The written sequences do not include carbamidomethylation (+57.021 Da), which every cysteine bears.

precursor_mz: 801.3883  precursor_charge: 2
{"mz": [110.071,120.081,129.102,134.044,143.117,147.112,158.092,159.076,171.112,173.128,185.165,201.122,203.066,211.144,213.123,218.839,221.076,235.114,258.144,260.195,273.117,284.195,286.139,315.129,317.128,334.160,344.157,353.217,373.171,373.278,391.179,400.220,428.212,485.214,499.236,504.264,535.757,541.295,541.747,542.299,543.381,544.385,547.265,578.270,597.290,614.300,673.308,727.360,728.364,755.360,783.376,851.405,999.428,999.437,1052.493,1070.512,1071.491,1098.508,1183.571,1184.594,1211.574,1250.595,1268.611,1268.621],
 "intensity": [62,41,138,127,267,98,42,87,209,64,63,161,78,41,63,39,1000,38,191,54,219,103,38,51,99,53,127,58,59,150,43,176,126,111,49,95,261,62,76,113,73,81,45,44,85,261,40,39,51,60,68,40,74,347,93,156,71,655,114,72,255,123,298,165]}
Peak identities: 134.04 y1, 221.08 y2, 334.16 y3, 391.18 y4, 504.26 y5, 159.08 b2, 273.12 b3, 344.16 b4, 614.30 b7, 999.44 b11, 1098.51 b12, 1268.62 b14, 203.07 y2-H2O, 373.17 y4-H2O, 1183.57 y12-H2O, 597.29 b13-H2O^2, 1250.60 b14-H2O, 1070.51 a12, 143.12 int IG-CO, 171.11 int IG, 173.13 int LS-CO, 201.12 int LS, 258.14 int GLS, 284.20 int IGL, 317.13 int CGV, 485.21 int PACGV
Peptide call: TGNAGGRPACGVIGLSD
Estimated probability: 0.99
Share of listed intensity explained: 61%
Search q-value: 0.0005

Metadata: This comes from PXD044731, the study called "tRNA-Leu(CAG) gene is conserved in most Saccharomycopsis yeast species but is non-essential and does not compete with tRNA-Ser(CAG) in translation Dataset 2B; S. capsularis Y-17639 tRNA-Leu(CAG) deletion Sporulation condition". Sampled organism(s): Saccharomycopsis capsularis. Conditions of this sample: strain: NRRL Y-17639; genotype: tRNA-Leu(CAG) deletion; material: cells; treatment: sporulation condition; medium: YM agar; time: 24 days at 25 °C. Protein digestion was performed with trypsin. Source instrument: Q Exactive. Fragment peaks have been charge-reduced to 1+ wherever their charge could be determined.